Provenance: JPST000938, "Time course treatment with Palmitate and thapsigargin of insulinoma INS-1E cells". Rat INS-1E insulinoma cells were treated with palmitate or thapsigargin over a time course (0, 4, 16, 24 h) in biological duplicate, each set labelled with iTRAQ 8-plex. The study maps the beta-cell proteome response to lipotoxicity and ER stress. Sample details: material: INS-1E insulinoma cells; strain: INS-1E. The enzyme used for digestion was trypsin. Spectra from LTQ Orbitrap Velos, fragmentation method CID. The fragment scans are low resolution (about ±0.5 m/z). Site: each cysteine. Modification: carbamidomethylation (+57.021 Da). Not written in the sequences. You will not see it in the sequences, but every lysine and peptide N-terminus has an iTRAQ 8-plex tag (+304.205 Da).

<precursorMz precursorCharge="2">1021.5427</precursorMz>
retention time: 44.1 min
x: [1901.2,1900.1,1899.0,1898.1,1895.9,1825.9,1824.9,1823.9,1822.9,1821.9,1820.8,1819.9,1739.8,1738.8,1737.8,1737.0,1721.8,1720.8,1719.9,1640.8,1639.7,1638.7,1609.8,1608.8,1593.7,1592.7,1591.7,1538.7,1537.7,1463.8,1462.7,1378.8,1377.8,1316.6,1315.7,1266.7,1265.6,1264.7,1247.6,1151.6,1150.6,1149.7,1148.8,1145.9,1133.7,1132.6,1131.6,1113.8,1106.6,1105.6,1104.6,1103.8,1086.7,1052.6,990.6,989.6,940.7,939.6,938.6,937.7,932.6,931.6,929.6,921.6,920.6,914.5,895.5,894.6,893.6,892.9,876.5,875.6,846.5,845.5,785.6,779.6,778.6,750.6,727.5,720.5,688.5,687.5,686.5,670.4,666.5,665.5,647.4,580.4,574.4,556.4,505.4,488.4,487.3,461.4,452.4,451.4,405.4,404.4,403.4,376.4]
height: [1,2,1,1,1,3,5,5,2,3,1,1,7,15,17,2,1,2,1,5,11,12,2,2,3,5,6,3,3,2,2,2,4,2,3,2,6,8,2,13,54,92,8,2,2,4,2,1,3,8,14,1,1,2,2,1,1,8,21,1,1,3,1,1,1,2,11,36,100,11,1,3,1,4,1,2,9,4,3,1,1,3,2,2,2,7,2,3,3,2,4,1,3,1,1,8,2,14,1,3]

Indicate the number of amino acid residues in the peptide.
Residues: 12.

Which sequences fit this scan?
{"VTCIDPNPNFEK": "99%"}

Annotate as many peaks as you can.
ion	m/z
a1	376.4
b1	404.4
b1 M+1	405.4
y1	451.4
y1 M+1	452.4
b2-H2O	487.3
b2-H2O M+1	488.4
b2	505.4
y2	580.4
b3-H2O	647.4
b3	665.5
b3 M+1	666.5
y3	727.5
a4	750.6
b4	778.6
b4 M+1	779.6
b5-H2O	875.6
b5-H2O M+1	876.5
b5	893.6
b5 M+1	894.6
y5	938.6
y5 M+1	939.6
b6	990.6
y6	1052.6
b7	1104.6
b7 M+1	1105.6
y7-H2O	1131.6
y7-NH3	1132.6
y7-NH3 M+1	1133.7
y7	1149.7
y7 M+1	1150.6
y8	1264.7
y8 M+1	1265.6
b9	1315.7
b9 M+1	1316.6
y9	1377.8
y9 M+1	1378.8
b10	1462.7
b10 M+1	1463.8
y10	1537.7
y10 M+1	1538.7
y11	1638.7
y11 M+1	1639.7

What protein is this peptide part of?
Thiol methyltransferase 1A (Tmt1a, Q3KRE2, Rattus norvegicus), residues 94 to 105.

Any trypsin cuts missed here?
None present.

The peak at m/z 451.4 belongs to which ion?
m/z 451.4: y1, the last residue (K), charge 1+.